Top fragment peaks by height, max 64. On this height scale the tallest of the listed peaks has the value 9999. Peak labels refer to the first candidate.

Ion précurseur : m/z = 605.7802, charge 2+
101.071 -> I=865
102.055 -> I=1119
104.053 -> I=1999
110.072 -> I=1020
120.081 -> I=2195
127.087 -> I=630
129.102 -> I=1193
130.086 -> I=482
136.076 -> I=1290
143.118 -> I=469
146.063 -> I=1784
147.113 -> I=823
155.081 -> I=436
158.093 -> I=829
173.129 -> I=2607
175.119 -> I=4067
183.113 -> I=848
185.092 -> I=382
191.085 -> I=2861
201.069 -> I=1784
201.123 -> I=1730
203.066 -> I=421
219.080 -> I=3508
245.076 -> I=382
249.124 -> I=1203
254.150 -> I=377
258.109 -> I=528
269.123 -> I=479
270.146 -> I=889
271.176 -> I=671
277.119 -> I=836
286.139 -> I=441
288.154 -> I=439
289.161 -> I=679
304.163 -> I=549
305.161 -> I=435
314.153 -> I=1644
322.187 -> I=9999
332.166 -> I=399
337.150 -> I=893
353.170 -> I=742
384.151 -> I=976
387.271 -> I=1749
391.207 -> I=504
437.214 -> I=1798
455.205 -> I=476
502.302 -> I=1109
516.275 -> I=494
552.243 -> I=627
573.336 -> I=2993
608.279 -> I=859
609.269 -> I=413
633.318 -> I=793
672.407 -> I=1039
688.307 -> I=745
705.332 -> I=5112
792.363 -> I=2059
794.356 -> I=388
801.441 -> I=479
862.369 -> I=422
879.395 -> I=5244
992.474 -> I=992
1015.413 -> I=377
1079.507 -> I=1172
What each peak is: 104.053 imm(M), 120.081 imm(F), 127.087 PG-CO internal, 155.081 PG internal, 158.093 y1-NH3, 173.129 SI-CO internal, 175.119 y1, 183.113 SI-H2O internal, 185.092 SP internal, 191.085 a2, 201.069 b2-H2O, 201.123 SI internal, 219.080 b2, 269.123 PGN internal, 270.146 SIS-H2O internal, 288.154 SIS internal, 305.161 y2-NH3, 314.153 b3-H2O, 322.187 y2, 332.166 b3, 353.170 y6²⁺, 384.151 PGND internal, 437.214 y3, 608.279 y5, 688.307 y6-NH3, 705.332 y6, 792.363 y7, 862.369 y8-NH3, 879.395 y8, 992.474 y9, 1079.507 y10
Top hit: MSISSPGNDFR (0.99)
Chemical formula: C50H79N15O18S
Calculated mass: 1209.5448 Da
Bond coverage: 9 of 10
Species: Phaeodactylum tricornutum
Precursor neutral mass: 1209.546 Da
Likely co-fragmented peptide: M[Oxidation]AVHQTESDEVADVLR, charge 3, m/z 605.96; its peaks: 387.271 y3, 455.205 b4, 502.302 y4, 573.336 y5, 672.407 y6, 801.441 y7, 1015.413 b9

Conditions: The sample derives from Phaeodactylum tricornutum. The study provides a reference proteome of the model diatom Phaeodactylum tricornutum under nitrogen shortage. Cells were grown for 7 days in triplicate flasks in nitrogen-rich (10N10P) or nitrate-free (00N10P) artificial seawater medium, and proteomes were compared by label-free quantitative proteomics. Conditions of this sample: strain: Pt1 CCMP2561; material: cells; time: 7 days. The peptides come from proteins digested with trypsin. The peptide ions were fragmented by HCD; the mass spectrometer was Q Exactive HF.